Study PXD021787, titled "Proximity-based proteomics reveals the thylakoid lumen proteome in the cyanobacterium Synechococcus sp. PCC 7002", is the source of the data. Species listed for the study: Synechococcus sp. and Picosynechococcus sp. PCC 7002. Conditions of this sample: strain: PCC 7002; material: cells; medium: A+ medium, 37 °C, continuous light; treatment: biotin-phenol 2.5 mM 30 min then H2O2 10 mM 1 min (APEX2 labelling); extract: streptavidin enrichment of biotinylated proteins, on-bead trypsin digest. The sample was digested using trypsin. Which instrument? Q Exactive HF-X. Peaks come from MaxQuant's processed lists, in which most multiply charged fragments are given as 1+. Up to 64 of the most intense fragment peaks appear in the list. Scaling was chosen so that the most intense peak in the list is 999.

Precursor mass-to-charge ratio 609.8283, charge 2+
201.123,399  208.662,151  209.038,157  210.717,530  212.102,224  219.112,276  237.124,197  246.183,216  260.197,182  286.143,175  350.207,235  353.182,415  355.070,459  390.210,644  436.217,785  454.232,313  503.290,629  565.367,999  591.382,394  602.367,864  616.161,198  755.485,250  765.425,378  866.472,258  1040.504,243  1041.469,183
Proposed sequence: (-17.03)-QIQTYVISQR - 99%
Chemical formula: C54H87N15O17 | Calculated monoisotopic mass: 1217.6404 Da | Intensity explained: 48% | Bonds covered: 5 of 9 | Protein match: Protein translocase subunit SecY (secY, A0ABT6EW60) | Protein positions: 420-429 | Observed mass: 1217.642 Da
Ions assigned:
m/z 201.12: int. IS
m/z 353.18: b3
m/z 390.21: y3
m/z 436.22: b4-H2O
m/z 454.23: b4
m/z 503.29: y4
m/z 602.37: y5
m/z 765.43: y6
m/z 866.47: y7